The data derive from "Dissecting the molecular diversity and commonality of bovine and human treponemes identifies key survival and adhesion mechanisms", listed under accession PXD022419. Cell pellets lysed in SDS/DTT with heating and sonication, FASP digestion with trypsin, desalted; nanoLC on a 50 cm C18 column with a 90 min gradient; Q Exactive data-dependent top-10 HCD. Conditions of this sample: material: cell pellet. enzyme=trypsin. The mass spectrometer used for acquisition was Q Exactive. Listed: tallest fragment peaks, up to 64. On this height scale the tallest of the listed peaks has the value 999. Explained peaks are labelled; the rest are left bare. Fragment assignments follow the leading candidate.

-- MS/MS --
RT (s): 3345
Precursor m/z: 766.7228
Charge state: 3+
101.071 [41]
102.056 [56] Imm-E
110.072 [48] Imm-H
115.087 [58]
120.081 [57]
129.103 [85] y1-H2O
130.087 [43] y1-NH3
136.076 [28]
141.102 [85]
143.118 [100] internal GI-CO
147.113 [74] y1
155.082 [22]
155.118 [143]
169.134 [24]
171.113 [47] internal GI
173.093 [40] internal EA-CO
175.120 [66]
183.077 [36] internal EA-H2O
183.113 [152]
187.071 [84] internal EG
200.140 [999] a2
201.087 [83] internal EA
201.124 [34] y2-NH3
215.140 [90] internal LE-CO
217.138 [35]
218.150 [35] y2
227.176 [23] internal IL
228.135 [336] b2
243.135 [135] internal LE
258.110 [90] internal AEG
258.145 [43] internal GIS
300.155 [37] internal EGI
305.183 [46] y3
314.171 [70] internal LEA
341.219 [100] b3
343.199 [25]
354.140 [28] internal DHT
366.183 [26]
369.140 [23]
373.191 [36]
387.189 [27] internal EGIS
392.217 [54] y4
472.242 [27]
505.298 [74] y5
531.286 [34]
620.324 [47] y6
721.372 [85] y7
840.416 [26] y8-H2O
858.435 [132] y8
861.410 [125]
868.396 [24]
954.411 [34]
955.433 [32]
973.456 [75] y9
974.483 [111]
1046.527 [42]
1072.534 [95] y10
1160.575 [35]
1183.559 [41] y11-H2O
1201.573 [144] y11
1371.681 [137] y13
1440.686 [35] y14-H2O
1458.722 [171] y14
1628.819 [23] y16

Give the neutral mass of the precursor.
By the relation M = (m/z − 1.00728) × 3, M is 2297.147 Da.

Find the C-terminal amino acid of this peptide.
The residue is lysine (K).

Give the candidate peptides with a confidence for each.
{"NILEAEGISGIEVDHTDLSSAK": "99%"}

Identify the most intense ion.
That's a2 at m/z 200.140, in other words the first 2 residues (NI), charge 1+, minus CO.

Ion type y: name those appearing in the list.
y1, y2, y3, y4, y5, y6, y7, y8, y9, y10, y11, y13, y14 and y16.

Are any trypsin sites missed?
No.

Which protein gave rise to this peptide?
PTS sugar transporter subunit IIB (FUT82_14165, A0A0B7GV45, Treponema phagedenis), residues 23 to 44.